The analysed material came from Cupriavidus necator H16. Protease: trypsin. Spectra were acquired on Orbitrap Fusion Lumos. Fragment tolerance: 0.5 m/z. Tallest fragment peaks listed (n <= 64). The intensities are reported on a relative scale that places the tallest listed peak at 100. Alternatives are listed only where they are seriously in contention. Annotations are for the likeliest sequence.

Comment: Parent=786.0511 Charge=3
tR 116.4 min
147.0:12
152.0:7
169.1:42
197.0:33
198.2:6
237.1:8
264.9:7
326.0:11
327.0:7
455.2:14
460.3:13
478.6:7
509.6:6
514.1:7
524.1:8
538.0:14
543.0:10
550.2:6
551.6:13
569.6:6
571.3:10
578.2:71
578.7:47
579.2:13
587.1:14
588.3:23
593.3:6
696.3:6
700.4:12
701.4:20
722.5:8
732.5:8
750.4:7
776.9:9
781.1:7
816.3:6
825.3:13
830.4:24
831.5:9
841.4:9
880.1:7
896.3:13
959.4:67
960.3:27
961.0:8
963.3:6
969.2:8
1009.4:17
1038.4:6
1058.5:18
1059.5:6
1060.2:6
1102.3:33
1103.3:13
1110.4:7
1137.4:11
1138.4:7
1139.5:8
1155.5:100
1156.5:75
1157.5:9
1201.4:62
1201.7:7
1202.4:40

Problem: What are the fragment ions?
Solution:
m/z 147.0: y1 +K
m/z 460.3: y4 +EAI
m/z 588.3: y5 +Q
m/z 701.4: y6 +I
m/z 830.4: y7 +E
m/z 959.4: y8 +E
m/z 1058.5: y9 +V
m/z 1155.5: y10 +P
m/z 578.2: y10²⁺
m/z 524.1: b5
m/z 781.1: b7 +KE
m/z 1102.3: b10 +TYG
m/z 551.6: b10²⁺
m/z 1201.4: b11 +V
m/z 571.3: y5-NH3
m/z 831.5: y7 13C
m/z 960.3: y8 13C
m/z 1059.5: y9 13C
m/z 1103.3: b10 13C
m/z 1156.5: y10 13C

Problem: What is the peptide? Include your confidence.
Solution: FGGDM[Oxidation]KETYGVPVEEIQEAIK (confidence 99%)

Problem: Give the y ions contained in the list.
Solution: y1, y4, y5, y6, y7, y8, y9 and y10.